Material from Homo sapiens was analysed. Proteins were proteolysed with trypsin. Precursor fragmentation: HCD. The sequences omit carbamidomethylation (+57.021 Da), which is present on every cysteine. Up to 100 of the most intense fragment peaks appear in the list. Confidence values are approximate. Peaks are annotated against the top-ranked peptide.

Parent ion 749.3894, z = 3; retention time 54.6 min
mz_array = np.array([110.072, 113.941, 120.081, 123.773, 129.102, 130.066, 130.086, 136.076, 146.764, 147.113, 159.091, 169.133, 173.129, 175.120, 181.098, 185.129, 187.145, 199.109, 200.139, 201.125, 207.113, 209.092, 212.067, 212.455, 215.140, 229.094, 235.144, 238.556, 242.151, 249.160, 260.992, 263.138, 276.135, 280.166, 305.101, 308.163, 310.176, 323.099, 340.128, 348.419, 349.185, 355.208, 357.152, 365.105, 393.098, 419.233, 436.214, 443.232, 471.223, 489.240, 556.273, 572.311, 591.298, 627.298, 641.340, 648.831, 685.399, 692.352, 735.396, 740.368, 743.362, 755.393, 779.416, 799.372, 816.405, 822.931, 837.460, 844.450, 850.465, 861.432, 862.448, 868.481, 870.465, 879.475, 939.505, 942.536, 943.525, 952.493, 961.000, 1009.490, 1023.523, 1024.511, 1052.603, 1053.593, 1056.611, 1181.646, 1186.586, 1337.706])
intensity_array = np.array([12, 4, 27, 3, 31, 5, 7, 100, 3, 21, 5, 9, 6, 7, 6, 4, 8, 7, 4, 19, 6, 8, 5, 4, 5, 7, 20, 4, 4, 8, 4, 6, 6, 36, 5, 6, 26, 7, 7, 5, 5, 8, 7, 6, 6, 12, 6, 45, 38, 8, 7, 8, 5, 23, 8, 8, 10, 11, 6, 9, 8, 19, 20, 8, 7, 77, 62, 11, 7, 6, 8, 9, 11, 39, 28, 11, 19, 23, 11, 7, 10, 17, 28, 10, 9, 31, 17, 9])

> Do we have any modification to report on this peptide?
No, nothing to report.

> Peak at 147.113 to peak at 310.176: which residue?
Gap 163.063: tyrosine (Y), residue mass 163.063.

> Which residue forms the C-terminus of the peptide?
Lysine [K].

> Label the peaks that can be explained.
147.113: y1 | 310.176: y2 | 627.298: y5 | 755.393: y6 | 868.481: y7 | 939.505: y8 | 1052.603: y9 | 1181.646: y10 | 779.416: y14++ | 822.931: y15++ | 879.475: y16++ | 961.000: y17++ | 489.240: b4 | 129.102: y1-H2O | 130.086: y1-NH3 | 850.465: y7-H2O | 870.465: y16-H2O++ | 952.493: y17-NH3++ | 209.092: b2-H2O | 308.163: b3-H2O | 471.223: b4-H2O | 199.109: a2 | 173.129: int LS-CO | 185.129: int LA | 201.125: int LS | 235.144: int VY-CO | 263.138: int VY | 136.076: imm(Y)

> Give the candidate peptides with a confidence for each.
EPVYLSGYGVELAIKSTEYK
Reliability: probable